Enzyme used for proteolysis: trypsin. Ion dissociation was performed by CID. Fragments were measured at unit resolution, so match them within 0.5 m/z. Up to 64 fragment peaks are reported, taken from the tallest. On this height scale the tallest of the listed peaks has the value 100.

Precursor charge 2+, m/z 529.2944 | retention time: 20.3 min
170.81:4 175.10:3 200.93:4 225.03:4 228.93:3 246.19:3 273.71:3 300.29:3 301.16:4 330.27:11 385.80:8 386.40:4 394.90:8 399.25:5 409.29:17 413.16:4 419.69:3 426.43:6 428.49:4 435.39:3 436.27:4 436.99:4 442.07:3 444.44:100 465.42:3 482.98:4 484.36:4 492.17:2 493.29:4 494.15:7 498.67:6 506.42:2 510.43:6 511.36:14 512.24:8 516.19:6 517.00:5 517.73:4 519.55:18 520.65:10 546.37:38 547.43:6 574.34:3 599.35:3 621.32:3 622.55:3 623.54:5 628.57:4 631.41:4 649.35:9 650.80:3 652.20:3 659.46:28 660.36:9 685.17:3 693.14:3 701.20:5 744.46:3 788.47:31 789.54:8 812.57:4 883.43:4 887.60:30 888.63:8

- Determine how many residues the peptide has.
  9 residues.

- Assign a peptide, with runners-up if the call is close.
  AVVELHYAR, 99%

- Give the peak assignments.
  y7^2	444.44
y4	546.37
y6	788.47
y7	887.60
y5	659.46
y3	409.29
y5^2	330.27
b6	649.35
y5 13C	660.36
y6^2	394.90
y7 13C	888.63
y6 13C	789.54
y4 13C	547.43
b4	399.25
b7	812.57
b6-H2O	631.41
b8	883.43
y2	246.19
y1	175.10

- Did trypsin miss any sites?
  None present.

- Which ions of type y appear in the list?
  y1, y2, y3, y4, y5, y6 and y7.

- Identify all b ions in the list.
  b4, b6, b7 and b8.

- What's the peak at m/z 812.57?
  The identity of the m/z 812.57 peak is b7: the first 7 residues (AVVELHY), charge 1+.